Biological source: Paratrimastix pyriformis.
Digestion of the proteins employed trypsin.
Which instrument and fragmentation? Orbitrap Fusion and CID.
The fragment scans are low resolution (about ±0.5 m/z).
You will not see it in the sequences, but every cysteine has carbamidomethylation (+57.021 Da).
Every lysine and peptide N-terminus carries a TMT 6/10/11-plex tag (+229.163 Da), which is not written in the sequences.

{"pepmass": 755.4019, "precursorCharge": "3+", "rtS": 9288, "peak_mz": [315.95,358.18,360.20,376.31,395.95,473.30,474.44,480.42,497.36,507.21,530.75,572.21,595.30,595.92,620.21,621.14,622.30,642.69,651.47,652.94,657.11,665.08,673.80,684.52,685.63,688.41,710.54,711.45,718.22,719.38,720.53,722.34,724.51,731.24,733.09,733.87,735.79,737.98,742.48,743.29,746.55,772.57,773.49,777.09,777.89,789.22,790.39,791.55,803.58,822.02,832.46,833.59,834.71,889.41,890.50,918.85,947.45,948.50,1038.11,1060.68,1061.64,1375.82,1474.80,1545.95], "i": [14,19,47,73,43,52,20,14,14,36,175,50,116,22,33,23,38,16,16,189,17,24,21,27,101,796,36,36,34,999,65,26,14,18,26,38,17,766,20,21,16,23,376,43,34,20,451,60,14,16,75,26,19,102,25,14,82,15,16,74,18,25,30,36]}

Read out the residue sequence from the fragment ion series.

Precursor: m/z 755.4019; charge: 3+; neutral mass: 2263.184 Da.

y series, read from the C-terminus, starting from water plus a proton (19.018):
y1 376.31: +357.29 = K(+229.16)
y2 507.21: +130.90 = M
y3 622.30: +115.09 = D
y4 719.38: +97.08 = P
y5 790.39: +71.01 = A
y6 889.41: +99.02 = V
Taking the last y ion from MH+ leaves 1374.78 = a stretch of undetermined residues

b-ion ladder, read starting at the N-terminus, from a single proton (1.007):
b? 473.30: +472.29 = a gap consistent with D + Q, or E + N, or G + W, or R + S, after taking off the terminal +229.16
b? 572.21: +98.91 = V
b? 685.63: +113.42 = L/I
b? 832.46: +146.83 = F
b? 947.45: +114.99 = D
b? 1060.68: +113.23 = L/I
b? 1375.82: +315.14 = a gap consistent with E + W
b? 1474.80: +98.98 = V
b? 1545.95: +71.15 = A

What the steps support is <gap 472.29>VLFDL<gap 315.14>VAPDMK; they leave the rest open. L = Leu or Ile.

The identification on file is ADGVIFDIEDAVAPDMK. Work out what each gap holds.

The gap of 472.29 is [TMT6plex]-ADG, calculated 472.248.
The gap of 315.14 is EDA, calculated 315.107.
Whole peptide: calculated 2263.181 Da, measured 2263.184.

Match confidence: near certain, 99%
Identified fragments: 376.31 y1 +K, 507.21 y2 +M, 622.30 y3 +D, 719.38 y4 +P, 360.20 y4++, 790.39 y5 +A, 395.95 y5++, 889.41 y6 +V, 473.30 b3 +ADG, 572.21 b4 +V, 685.63 b5 +I, 832.46 b6 +F, 947.45 b7 +D, 1060.68 b8 +I, 530.75 b8++, 595.30 b9++ +E, 652.94 b10++ +D, 1375.82 b11 +A, 688.41 b11++, 1474.80 b12 +V, 737.98 b12++, 1545.95 b13 +A, 773.49 b13++, 474.44 b3 iso1, 720.53 y4 iso1, 791.55 y5 iso1, 833.59 b6 iso1, 890.50 y6 iso1, 948.50 b7 iso1, 1061.64 b8 iso1